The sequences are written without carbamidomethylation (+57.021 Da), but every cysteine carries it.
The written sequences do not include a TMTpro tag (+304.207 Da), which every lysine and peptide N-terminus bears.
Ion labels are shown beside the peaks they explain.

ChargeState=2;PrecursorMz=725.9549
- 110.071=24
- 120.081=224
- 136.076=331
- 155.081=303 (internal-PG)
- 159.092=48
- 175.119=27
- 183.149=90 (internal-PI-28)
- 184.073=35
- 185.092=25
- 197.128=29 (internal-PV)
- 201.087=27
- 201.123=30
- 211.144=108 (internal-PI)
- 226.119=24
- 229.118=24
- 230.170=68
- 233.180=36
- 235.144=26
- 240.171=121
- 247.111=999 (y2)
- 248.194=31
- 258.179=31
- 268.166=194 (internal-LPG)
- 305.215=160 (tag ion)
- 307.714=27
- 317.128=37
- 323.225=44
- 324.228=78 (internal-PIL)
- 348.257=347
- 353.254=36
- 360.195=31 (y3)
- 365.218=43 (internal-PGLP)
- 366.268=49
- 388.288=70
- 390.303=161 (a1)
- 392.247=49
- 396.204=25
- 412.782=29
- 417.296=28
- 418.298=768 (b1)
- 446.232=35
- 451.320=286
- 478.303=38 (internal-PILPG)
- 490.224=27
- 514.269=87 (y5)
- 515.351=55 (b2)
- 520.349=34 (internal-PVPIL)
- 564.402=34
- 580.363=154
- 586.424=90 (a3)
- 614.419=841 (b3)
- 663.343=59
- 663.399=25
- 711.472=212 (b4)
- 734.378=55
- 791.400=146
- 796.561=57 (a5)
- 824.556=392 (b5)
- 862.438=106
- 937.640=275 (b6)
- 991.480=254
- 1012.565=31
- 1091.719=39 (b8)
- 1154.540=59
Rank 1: IPVPILPGLPM, probability 99%
Modifications: only the fixed ones; Chemical formula: C64[13C]7H120N12[15N]2O15S; Monoisotopic mass: 1449.8954 Da; Precursor mass error: -0.1 ppm; Explained intensity: 62%; Cleavages seen: 8 of 10; Protein match: Electron transfer flavoprotein-ubiquinone oxidoreductase, mitochondrial (Etfdh, Q6UPE1); Protein positions: 155-165; Protein's organism: Rattus norvegicus

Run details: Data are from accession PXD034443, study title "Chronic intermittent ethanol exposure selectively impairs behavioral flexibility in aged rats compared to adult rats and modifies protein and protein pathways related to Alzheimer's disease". The sample was prepared from Rattus norvegicus. Recorded for this sample: material: hippocampus; time: aged (70 weeks old at start); tmt mix: ethanol gavage and water gavage rats; fraction: 1. Digestion: trypsin. Which instrument? Q Exactive HF.